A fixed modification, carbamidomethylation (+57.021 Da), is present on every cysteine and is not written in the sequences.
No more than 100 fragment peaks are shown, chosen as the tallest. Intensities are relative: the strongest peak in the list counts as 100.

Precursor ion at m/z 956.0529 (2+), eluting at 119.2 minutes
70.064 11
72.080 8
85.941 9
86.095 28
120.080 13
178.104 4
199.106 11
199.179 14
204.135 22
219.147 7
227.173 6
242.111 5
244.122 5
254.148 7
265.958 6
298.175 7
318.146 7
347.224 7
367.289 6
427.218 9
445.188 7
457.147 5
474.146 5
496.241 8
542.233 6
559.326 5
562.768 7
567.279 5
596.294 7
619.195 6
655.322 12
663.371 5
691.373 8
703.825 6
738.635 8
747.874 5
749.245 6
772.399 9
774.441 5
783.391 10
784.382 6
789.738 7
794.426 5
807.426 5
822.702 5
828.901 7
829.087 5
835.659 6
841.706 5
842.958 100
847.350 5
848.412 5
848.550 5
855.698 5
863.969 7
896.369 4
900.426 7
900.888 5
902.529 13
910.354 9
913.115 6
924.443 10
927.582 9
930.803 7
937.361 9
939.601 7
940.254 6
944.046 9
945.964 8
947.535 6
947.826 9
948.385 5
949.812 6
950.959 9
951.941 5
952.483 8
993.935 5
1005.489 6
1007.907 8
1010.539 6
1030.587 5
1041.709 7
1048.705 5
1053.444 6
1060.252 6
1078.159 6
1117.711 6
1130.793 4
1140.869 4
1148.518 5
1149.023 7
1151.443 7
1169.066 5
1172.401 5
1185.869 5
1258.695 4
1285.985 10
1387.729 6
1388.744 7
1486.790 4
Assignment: IIPTVEDLQPFVELIGK (secure, 99%)
Modifications: none
Chemical formula: C90H147N19O26
Monoisotopic mass: 1910.0765 Da
Precursor mass error: +7.7 ppm
Share of listed intensity explained: 36%
Backbone bonds with an ion: 8 of 16
Source protein: (4Fe-4S)-binding protein (HFX_1784, I3R5H8)
Position in protein: 241-257
Order not fixed by the main ion series: D7-L8, P10-I15, G16-K17
Marked peaks:
842.958 → y15++
86.095 → immonium L/I
204.135 → y2+
199.179 → a2+
902.529 → y8+
120.080 → immonium F
655.322 → PTVEDL internal
70.064 → immonium P
427.218 → PTVE internal
72.080 → immonium V
298.175 → PTV internal
445.188 → TVED internal
1388.744 → y12+ M+1
1387.729 → y12+
947.535 → prec-NH3++
227.173 → b2+
1030.587 → y9+
794.426 → y14++
1486.790 → y13+
1258.695 → y11+

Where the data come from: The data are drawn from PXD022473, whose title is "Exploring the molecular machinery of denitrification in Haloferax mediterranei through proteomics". The sample was sourced from Haloferax mediterranei ATCC 33500. Membrane pellet solubilised with Triton X-100, enriched by DEAE-Sepharose then Q-Sepharose; TCA precipitation, reduction, alkylation, trypsin in-solution digestion, C18 desalting; Agilent 1290 LC with AdvanceBio peptide mapping column, 6550 QTOF, positive ESI, Auto MS/MS top 20. Experimental condition: strain: R-4 (ATCC 33500); material: membrane fraction (detergent micelles); genotype: wild type; treatment: anaerobic with 50 mM nitrate (denitrifying); time: 6 days anaerobic incubation; medium: 20% salt water with 0.5% yeast extract; extract: Triton X-100 solubilised membrane proteins; method: reversed-phase peptide LC, positive ESI QTOF, Auto MS/MS. Peptides were generated by digestion with trypsin. Peptides were fragmented with CID.